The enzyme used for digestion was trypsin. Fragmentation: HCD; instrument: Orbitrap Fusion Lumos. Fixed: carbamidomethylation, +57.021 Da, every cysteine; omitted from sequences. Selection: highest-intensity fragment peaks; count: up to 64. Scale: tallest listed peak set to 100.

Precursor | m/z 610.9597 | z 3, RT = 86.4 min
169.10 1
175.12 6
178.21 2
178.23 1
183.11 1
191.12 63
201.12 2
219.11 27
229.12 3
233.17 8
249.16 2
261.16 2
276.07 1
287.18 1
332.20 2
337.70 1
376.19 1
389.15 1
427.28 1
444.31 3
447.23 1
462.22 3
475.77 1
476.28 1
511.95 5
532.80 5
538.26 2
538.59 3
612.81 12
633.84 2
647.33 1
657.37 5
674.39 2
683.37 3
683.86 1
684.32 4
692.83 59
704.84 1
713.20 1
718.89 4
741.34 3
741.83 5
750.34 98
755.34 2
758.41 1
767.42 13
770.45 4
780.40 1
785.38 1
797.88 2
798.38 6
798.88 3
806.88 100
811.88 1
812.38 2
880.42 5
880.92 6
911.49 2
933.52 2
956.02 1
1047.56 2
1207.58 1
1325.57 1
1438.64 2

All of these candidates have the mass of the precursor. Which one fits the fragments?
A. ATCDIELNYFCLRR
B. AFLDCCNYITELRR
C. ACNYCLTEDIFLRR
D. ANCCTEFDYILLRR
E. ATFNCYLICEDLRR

Candidate B.

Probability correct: 0.99
Explained peaks: 175.12 (y1), 191.12 (a2), 201.12 (int(LD-CO)), 219.11 (b2), 229.12 (int(LD)), 233.17 (int(FL-CO)), 261.16 (int(FL)), 276.07 (int(DC)), 287.18 (y4²⁺), 332.20 (b3), 337.70 (y5²⁺), 376.19 (int(FLD)), 389.15 (int(LDC)), 427.28 (y3-NH3), 444.31 (y3), 447.23 (b4), 475.77 (y7²⁺), 476.28 (y7²⁺ iso1), 532.80 (y8²⁺), 538.26 (y12³⁺), 538.59 (y12³⁺ iso1), 612.81 (y9²⁺), 657.37 (y5-NH3), 674.39 (y5), 684.32 (y10-NH3²⁺), 692.83 (y10²⁺), 741.34 (y11-H2O²⁺), 741.83 (y11-NH3²⁺), 750.34 (y11²⁺), 797.88 (y12-H2O²⁺), 806.88 (y12²⁺), 880.42 (y13²⁺), 880.92 (y13²⁺ iso1), 933.52 (y7-NH3), 1047.56 (y8-NH3), 1207.58 (y9-NH3)